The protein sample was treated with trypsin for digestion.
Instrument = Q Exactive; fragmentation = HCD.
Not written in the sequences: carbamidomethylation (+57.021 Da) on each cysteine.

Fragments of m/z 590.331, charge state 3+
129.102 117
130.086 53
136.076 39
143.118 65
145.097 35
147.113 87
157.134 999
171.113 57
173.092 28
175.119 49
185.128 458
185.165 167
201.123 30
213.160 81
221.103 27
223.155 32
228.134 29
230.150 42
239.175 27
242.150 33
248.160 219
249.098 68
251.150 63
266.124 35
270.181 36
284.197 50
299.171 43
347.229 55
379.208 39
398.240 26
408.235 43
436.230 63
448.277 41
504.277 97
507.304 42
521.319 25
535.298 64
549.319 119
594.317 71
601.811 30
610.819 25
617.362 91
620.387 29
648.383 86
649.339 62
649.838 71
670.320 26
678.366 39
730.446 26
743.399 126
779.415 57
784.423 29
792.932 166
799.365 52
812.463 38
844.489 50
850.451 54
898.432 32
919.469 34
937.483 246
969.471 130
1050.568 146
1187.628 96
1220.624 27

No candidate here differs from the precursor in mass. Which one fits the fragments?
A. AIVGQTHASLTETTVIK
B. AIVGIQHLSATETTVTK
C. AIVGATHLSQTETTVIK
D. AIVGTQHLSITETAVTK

The answer is B, AIVGIQHLSATETTVTK. The counts of b and y ions that match are 5 for A, 16 for B, 5 for C and 7 for D.

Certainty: very strong, 99%
Identified fragments: [(129.10, "y1-H2O"), (130.09, "y1-NH3"), (143.12, "int GI-CO"), (145.10, "int AT-CO"), (147.11, "y1"), (157.13, "a2"), (171.11, "int GI"), (173.09, "int AT"), (185.13, "b2"), (185.17, "int IV-CO"), (201.12, "int LS"), (213.16, "int IV"), (223.16, "int HL-CO"), (230.15, "y2-H2O"), (242.15, "int IQ"), (248.16, "y2"), (251.15, "int HL"), (266.12, "int QH"), (270.18, "int IVG"), (284.20, "b3"), (299.17, "int GIQ"), (347.23, "y3"), (379.21, "int IQH"), (398.24, "int VGIQ"), (436.23, "int GIQH"), (448.28, "y4"), (549.32, "y5"), (594.32, "y11²⁺"), (649.34, "y12-H2O²⁺"), (649.84, "y12-NH3²⁺"), (678.37, "y6"), (743.40, "y14²⁺"), (779.42, "y7"), (784.42, "y15-NH3²⁺"), (792.93, "y15²⁺"), (850.45, "y8"), (919.47, "y9-H2O"), (937.48, "y9"), (1050.57, "y10"), (1187.63, "y11")]